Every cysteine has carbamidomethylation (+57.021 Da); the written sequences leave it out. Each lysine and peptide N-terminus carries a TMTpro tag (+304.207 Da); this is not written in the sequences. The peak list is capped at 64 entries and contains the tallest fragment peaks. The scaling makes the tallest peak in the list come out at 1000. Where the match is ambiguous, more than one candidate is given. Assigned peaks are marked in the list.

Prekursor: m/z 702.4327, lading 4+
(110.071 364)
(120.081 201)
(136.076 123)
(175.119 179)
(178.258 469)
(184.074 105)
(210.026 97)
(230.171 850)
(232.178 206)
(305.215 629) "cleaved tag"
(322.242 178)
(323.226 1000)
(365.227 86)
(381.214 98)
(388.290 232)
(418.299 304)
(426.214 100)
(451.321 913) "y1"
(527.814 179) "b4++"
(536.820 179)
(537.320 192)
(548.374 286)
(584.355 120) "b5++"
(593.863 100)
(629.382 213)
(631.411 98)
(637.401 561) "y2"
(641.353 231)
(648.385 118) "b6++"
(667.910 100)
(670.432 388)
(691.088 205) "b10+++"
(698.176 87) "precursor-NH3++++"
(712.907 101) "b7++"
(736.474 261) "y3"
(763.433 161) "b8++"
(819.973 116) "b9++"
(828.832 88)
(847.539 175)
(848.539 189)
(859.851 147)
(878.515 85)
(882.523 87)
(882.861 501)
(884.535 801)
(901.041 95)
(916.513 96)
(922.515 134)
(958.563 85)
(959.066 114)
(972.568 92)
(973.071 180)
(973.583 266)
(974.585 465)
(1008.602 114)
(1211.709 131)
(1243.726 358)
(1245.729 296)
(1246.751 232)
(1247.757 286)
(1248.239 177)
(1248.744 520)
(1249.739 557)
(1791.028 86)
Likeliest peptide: GKMELQETIKVWK
Match probability: 99%
Elemental formula: C104[13C]28H220N22[15N]8O32S
Mass error: +3.0 ppm
Share of listed intensity explained: 21%
Bonds covered: 9 of 12
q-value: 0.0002
From protein: NADH dehydrogenase [ubiquinone] 1 alpha subcomplex subunit 6 (Ndufa6, Q9CQZ5)
Order taken from the database: G1-E4

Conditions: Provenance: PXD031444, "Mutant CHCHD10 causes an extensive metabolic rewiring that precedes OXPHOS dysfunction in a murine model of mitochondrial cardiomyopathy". The sample under study is from Mus musculus. Conditions of this sample: material: heart. Proteolysis: trypsin. Spectra were recorded on Orbitrap Fusion Lumos using HCD fragmentation.